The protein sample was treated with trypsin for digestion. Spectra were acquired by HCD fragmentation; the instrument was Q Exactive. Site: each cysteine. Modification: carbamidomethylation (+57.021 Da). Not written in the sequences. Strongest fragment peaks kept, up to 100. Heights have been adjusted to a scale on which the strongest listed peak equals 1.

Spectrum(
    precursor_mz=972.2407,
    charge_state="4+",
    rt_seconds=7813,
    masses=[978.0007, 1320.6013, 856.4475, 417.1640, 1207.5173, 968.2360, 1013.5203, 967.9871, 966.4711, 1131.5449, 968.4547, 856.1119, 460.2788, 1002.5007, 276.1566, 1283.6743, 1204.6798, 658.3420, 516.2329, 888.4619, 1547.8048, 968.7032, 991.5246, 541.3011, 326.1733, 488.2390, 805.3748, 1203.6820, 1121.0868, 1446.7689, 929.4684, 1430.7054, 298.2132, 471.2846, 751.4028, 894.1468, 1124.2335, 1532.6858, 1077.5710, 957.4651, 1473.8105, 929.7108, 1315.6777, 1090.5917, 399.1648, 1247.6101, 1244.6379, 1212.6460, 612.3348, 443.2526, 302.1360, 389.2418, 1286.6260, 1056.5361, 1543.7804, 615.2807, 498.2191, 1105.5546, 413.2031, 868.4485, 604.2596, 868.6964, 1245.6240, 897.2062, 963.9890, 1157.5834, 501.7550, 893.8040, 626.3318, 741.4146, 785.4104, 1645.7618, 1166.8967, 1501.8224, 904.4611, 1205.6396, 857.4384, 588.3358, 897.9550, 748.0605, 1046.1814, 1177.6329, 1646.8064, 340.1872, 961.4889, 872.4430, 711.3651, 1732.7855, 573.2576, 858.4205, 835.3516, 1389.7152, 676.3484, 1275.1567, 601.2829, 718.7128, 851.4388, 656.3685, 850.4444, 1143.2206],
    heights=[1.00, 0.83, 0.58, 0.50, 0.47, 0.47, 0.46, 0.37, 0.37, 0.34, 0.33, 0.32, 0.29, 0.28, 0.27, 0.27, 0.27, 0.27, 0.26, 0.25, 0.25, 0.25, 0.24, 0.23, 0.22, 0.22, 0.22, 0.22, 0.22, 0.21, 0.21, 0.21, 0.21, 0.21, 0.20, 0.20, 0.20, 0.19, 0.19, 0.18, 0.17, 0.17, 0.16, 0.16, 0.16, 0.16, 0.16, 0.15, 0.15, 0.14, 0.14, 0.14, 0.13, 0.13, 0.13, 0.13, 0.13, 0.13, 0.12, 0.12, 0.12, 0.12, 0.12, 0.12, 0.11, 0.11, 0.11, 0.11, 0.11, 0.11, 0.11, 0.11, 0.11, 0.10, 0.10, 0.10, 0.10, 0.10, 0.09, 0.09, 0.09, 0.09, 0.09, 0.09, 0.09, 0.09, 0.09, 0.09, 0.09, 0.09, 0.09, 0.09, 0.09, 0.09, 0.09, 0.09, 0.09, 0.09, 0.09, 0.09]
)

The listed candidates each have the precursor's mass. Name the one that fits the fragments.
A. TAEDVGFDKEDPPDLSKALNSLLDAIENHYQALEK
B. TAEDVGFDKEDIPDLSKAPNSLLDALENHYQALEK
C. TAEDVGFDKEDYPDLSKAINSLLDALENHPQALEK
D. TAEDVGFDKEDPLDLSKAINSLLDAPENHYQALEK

B
How many b and y ions match? 25 for A, 39 for B, 13 for C and 29 for D.

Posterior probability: 99%
Fragment assignments:
y2 276.1566
b3 302.1360
internal-DIP 326.1733
y3 389.2418
internal-PDLS 413.2031
b4 417.1640
y4-NH3 443.2526
y4 460.2788
a5 488.2390
b5-H2O 498.2191
y8^2 501.7550
b5 516.2329
internal-PDLSK 541.3011
b6 573.2576
y5 588.3358
b11^2 604.2596
internal-PDLSKA 612.3348
y11^2 658.3420
y19^3 718.7128
y6 751.4028
y21^3 785.4104
b8 835.3516
y23^3 856.1119
y23^3 isotope 856.4475
y15^2 872.4430
y7 888.4619
y24^3 893.8040
y16^2 929.4684
b18-H2O^2 957.4651
b18^2 966.4711
prec-NH3^4 967.9871
prec-NH3^4 isotope 968.2360
y17^2 978.0007
y8 1002.5007
y18^2 1013.5203
y19^2 1077.5710
y20^2 1121.0868
y30^3 1124.2335
y9 1131.5449
y21^2 1177.6329
b11 1207.5173
y10 1244.6379
y23-NH3^2 1275.1567
y23^2 1283.6743
y11 1315.6777
b12 1320.6013
y12 1430.7054
b14 1532.6858
y13 1543.7804
b15 1645.7618
b16 1732.7855